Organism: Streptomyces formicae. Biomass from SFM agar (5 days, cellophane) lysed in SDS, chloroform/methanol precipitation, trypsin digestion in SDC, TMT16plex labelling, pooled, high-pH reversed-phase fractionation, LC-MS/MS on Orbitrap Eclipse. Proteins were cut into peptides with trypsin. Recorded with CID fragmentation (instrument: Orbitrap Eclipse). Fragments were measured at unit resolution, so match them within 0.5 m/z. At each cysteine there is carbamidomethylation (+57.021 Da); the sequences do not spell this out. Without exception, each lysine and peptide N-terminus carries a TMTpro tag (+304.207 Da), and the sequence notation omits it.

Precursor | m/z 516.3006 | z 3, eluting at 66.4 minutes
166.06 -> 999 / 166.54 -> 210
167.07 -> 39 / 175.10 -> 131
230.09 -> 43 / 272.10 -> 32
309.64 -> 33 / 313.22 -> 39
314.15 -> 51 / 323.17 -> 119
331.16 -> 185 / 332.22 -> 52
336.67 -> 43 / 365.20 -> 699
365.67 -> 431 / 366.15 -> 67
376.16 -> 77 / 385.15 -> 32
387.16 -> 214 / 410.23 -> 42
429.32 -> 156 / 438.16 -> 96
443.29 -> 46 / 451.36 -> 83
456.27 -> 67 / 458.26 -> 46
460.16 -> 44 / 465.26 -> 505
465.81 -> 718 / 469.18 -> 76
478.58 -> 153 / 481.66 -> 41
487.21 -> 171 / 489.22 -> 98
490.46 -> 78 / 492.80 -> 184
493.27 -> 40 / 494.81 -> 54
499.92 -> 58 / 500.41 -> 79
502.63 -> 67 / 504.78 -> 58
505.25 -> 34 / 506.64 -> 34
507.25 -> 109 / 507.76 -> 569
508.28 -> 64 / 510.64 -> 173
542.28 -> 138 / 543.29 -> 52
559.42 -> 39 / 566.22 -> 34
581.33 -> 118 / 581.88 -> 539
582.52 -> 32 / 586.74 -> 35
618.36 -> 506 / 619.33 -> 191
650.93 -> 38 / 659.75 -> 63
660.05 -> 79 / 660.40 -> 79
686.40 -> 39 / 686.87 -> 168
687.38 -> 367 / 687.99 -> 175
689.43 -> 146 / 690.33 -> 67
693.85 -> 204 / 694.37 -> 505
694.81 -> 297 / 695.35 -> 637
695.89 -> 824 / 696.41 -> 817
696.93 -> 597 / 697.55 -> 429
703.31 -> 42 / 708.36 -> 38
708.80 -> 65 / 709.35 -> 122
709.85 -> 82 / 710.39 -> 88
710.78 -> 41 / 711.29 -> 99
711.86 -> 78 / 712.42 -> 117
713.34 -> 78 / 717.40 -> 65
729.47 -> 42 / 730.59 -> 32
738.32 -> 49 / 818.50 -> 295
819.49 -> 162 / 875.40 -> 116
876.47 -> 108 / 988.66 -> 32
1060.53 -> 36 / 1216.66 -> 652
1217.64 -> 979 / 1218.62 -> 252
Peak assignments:
| m/z | ion |
|---|---|
| 175.10 | y1 |
| 331.16 | y2 |
| 166.06 | y2++ |
| 559.42 | y4 |
| 336.67 | y5++ |
| 729.47 | y6 |
| 365.20 | y6++ |
| 465.26 | y8++ |
| 376.16 | b1 |
| 489.22 | b2 |
| 618.36 | b3 |
| 689.43 | b4 |
| 818.50 | b5 |
| 875.40 | b6 |
| 438.16 | b6++ |
| 988.66 | b7 |
| 494.81 | b7++ |
| 1216.66 | b9 |
| 687.38 | b10++ |
| 313.22 | y2-H2O |
| 314.15 | y2-NH3 |
| 712.42 | y6-NH3 |
| 429.32 | b6-H2O++ or y3-NH3 |
| 542.28 | y4-NH3 or b8-H2O++ |
| 510.64 | precursor-H2O+++ |
| 619.33 | b3 isotope |
| 690.33 | b4 isotope |
| 819.49 | b5 isotope |
Candidate peptides:
1) ALEAEGLLDRR, near certain
PTMs: only the fixed ones
Calculated mass: 1545.8799 Da
Precursor mass error: +0.0 ppm
Share of listed intensity explained: 34%
Observed mass: 1545.880 Da
Residues the ladder does not order: L8-D9